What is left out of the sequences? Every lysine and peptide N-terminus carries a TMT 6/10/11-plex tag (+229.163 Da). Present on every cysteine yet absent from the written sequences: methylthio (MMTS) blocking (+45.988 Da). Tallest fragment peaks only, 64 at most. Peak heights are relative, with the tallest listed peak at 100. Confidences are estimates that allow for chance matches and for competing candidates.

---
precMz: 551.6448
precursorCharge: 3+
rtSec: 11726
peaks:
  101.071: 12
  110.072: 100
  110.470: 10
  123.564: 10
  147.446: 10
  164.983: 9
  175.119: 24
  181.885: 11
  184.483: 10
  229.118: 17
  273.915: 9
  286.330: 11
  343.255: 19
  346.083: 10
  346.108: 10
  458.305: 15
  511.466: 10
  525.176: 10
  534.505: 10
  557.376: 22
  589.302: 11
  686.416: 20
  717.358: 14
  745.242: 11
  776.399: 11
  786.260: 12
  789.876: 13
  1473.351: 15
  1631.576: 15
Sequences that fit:
* LPCQLHEVIVAR [firm, 99%]
Monoisotopic mass: 1651.9105 Da
Intensity explained: 55%
From protein: Calpain-2 catalytic subunit (CAPN2, P06814)
Protein's organism: Oryctolagus cuniculus
Observed mass: 1651.913 Da
Order not shown by the fragments: P2-C3, L5-H6, I9-A11
Assignments: immonium H 110.07 | y1 175.12 | y5 557.38 | y6 686.42 | b1 343.26 | internal EV 229.12 | y4 458.31 | b4 717.36 | immonium Q 101.07 | b3 589.30

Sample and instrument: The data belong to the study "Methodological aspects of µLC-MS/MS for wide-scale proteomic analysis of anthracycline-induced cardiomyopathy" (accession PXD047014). In terms of species, the sample is from Oryctolagus cuniculus. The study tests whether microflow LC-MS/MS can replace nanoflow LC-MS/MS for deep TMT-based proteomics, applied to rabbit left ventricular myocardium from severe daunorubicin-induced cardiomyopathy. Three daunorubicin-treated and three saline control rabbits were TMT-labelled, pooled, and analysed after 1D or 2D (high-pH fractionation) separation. Sample details: strain: New Zealand White; material: left ventricular myocardium; tmt channels: daunorubicin-treated and saline control, 3 animals each. Cleaved with trypsin. The instrument was Q Exactive, and the fragmentation method was HCD.